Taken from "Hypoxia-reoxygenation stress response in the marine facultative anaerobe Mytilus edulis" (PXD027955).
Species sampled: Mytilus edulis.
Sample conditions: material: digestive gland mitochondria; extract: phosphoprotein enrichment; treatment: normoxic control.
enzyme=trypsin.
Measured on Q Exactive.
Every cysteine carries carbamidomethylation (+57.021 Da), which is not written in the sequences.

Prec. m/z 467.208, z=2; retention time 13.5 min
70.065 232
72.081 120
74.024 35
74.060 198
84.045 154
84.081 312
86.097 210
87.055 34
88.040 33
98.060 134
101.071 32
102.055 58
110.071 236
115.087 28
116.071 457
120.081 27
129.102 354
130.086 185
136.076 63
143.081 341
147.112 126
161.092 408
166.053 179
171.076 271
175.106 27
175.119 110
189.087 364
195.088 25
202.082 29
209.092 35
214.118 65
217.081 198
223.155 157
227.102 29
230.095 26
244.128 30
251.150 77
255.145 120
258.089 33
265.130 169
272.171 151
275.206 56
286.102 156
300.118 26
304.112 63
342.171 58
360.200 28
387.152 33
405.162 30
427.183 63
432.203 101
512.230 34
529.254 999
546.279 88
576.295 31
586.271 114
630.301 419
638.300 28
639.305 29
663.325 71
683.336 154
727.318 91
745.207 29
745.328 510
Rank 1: STDTPCPR (high, 99%)
Mods: only the fixed ones
Chemical formula: C36H60N12O15S
Calculated monoisotopic mass: 932.4022 Da
Bonds covered: 6 of 7
From protein: long-chain-fatty-acid--CoA ligase (MEDL_7214, A0A8S3Q9C2)
Taxon: Mytilus edulis
Precursor neutral mass: 932.401 Da
Stretches of unproven order: S1-T2
Fragment assignments: 70.065 [imm. P], 74.060 [imm. T], 88.040 [imm. D], 161.092 [a2], 171.076 [b2-H2O], 175.119 [y1], 189.087 [b2], 217.081 [TD internal], 230.095 [PC-CO internal], 255.145 [y2-NH3], 258.089 [PC internal], 265.130 [y4 2+], 272.171 [y2], 286.102 [b3-H2O], 304.112 [b3], 387.152 [b4-H2O], 405.162 [b4], 432.203 [y3], 512.230 [y4-NH3], 529.254 [y4], 630.301 [y5], 727.318 [y6-H2O], 745.328 [y6]